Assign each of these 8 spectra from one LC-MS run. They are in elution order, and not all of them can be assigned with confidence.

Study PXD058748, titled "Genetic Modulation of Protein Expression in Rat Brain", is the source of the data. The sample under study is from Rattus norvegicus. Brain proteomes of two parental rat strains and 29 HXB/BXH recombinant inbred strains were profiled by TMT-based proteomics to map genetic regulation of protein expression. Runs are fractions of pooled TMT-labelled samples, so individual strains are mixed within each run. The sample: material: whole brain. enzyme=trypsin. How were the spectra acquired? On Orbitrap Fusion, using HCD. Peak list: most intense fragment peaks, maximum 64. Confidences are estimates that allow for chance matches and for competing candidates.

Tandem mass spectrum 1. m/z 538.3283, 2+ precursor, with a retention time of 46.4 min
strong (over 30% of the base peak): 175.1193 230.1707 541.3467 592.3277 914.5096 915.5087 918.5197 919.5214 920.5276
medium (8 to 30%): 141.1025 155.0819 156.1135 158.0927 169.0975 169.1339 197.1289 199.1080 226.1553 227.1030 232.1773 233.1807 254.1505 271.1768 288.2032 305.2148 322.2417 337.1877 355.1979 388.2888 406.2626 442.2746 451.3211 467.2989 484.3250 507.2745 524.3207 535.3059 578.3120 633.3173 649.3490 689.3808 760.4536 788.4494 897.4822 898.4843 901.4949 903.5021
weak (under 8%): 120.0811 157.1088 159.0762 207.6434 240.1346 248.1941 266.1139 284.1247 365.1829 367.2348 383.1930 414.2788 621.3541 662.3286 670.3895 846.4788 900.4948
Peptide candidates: {"(tmtpro)-TEGPVIR": "85%", "another sequence or form": "15%"}
Annotated peaks: y1-H2O (157.1088), y1-NH3 (158.0927), y1 (175.1193), int GPV (254.1505), int EGP-H2O (266.1139), y5 2+ (271.1768), int EGP (284.1247), y2 (288.2032), cleaved tag (305.2148), int GPVI (367.2348), int EGPV (383.1930), b1 (406.2626), y4-NH3 (467.2989), y4 (484.3250), y5-NH3 (524.3207), b2 (535.3059), y5 (541.3467), b3 (592.3277), y6 (670.3895), b4 (689.3808), a5 (760.4536), b5 (788.4494)

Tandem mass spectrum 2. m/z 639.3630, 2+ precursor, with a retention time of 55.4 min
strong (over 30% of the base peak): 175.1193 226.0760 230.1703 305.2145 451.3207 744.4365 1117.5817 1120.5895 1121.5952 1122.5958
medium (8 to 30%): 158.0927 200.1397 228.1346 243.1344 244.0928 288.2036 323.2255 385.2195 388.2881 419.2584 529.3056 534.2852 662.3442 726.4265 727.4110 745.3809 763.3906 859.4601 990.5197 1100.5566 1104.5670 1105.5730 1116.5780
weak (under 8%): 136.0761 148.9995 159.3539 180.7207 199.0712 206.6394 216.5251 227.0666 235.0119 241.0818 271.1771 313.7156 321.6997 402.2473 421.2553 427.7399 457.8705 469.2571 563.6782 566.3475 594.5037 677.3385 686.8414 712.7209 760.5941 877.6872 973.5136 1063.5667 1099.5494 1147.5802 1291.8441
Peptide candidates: {"(tmtpro)-NDQTLNIR": "95%"}
Annotated peaks: y1-NH3 (158.0927), y1 (175.1193), y2-NH3 (271.1771), y2 (288.2036), cleaved tag (305.2145), y3-NH3 (385.2195), y3 (402.2473), b1 (419.2584), b2 (534.2852), b3 (662.3442), y6-H2O (726.4265), y6-NH3 (727.4110), y6 (744.4365), b4-H2O (745.3809), b4 (763.3906), y7 (859.4601), b6 (990.5197)

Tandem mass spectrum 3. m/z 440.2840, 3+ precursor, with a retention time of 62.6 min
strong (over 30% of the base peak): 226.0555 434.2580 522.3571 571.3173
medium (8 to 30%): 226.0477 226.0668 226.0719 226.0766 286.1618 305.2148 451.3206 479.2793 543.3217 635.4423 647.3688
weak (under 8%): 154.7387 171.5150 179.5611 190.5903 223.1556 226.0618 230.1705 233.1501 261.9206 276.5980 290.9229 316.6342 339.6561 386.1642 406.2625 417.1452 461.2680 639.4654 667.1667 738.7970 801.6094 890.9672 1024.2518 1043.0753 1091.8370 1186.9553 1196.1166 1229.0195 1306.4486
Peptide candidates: {"(ac)-LATVGSLLAK(tmtpro)": "30%", "another sequence or form": "70%"}
Annotated peaks: cleaved tag (305.2148), y1 (451.3206), y2 (522.3571), b6 (571.3173), y3 (635.4423)

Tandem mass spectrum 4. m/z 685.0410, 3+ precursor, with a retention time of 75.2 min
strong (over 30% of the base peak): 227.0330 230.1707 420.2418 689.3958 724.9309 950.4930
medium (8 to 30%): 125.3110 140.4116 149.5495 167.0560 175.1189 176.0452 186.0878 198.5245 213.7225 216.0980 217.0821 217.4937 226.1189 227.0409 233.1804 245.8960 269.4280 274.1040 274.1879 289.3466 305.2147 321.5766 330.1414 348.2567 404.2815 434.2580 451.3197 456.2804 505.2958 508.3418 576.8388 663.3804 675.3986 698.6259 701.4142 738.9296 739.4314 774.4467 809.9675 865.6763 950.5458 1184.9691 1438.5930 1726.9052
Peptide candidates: {"(tmtpro)-EAPVPRPTPQVAASGGQS": "90%"}
Annotated peaks: y2-H2O (216.0980), y2-NH3 (217.0821), y3-NH3 (274.1040), cleaved tag (305.2147), y4-H2O (330.1414), b1 (434.2580), b2 (505.2958), b8 2+ (576.8388), b10 2+ (689.3958), b4 (701.4142), b11 2+ (738.9296), b11 2+ M+1 (739.4314), b12 2+ (774.4467), b13 2+ (809.9675)

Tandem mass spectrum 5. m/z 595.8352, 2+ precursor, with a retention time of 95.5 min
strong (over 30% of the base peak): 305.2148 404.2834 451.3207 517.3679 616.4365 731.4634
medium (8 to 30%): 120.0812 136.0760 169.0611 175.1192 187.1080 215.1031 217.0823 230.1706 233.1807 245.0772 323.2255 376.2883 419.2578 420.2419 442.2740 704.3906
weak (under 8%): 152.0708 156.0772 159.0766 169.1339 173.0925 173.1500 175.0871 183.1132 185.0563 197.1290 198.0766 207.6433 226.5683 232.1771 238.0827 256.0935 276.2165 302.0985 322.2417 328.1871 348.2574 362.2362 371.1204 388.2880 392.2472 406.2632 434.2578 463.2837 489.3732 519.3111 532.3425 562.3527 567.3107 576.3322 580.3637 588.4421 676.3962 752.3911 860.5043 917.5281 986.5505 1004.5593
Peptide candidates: {"(tmtpro)-VLVDEGSAP": "85%", "another sequence or form": "15%"}
Annotated peaks: int SA (159.0766), y2 (187.1080), int VD (215.1031), int DE-CO (217.0823), int DE (245.0772), int DEG (302.0985), cleaved tag (305.2148), int LVD (328.1871), a1 (376.2883), b1 (404.2834), a2 (489.3732), b2 (517.3679), a3 (588.4421), b3 (616.4365), b4 (731.4634), b5 (860.5043), b6 (917.5281), b7-H2O (986.5505), b7 (1004.5593)

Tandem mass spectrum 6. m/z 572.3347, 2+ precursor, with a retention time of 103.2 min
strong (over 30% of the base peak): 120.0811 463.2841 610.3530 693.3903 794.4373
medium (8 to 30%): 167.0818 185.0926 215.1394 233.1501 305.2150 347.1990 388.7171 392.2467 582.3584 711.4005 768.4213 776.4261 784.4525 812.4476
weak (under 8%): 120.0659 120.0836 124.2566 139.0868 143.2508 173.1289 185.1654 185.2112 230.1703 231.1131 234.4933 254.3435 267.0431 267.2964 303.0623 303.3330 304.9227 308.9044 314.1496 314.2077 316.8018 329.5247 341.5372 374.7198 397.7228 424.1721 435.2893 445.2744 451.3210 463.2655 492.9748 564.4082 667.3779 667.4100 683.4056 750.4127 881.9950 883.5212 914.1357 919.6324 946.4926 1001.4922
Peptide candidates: {"(tmtpro)-ASAYITLT": "40%", "another sequence or form": "60%"}
Annotated peaks: y1 (120.0659), y2-H2O (215.1394), y2 (233.1501), cleaved tag (305.2150), a2 (435.2893), b2-H2O (445.2744), b2 (463.2841), y5 (610.3530), y7-H2O (750.4127), y7 (768.4213)

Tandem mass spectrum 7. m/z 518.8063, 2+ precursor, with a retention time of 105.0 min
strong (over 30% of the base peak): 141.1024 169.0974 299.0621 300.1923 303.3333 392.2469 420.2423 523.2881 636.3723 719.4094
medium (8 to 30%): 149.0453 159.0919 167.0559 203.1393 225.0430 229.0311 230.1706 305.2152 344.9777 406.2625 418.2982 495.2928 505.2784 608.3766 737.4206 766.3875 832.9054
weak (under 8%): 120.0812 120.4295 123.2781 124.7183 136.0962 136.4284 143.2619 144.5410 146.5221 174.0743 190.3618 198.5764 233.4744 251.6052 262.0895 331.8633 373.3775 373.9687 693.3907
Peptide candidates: {"(tmtpro)-SMLTPAL": "55%", "another sequence or form": "45%"}
Annotated peaks: y2 (203.1393), y3 (300.1923), cleaved tag (305.2152), b1 (392.2469), a2 (495.2928), b2-H2O (505.2784), b2 (523.2881), a3 (608.3766), b3 (636.3723), b4-H2O (719.4094), b4 (737.4206)

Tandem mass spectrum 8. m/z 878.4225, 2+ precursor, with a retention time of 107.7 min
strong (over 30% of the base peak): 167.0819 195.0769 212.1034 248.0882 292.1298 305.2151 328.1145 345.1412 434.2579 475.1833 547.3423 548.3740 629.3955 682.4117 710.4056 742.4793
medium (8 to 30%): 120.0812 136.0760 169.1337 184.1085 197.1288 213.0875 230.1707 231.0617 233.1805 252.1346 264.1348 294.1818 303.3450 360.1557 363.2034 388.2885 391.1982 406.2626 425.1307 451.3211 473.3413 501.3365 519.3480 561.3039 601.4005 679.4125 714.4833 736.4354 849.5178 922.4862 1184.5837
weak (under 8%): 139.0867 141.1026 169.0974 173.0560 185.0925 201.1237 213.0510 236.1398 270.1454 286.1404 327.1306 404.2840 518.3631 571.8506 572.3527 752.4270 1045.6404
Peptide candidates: {"(tmtpro)-ELYPDFDLNPND": "70%", "another sequence or form": "30%"}
Annotated peaks: imm(F) (120.0812), imm(Y) (136.0760), y2-NH3 (231.0617), y2 (248.0882), cleaved tag (305.2151), y3-H2O (327.1306), y3-NH3 (328.1145), y3 (345.1412), int PDF (360.1557), a1 (406.2626), b1 (434.2579), int PDFD (475.1833), a2 (519.3480), b2 (547.3423), a3 (682.4117), b3 (710.4056), b5 (922.4862), b7 (1184.5837)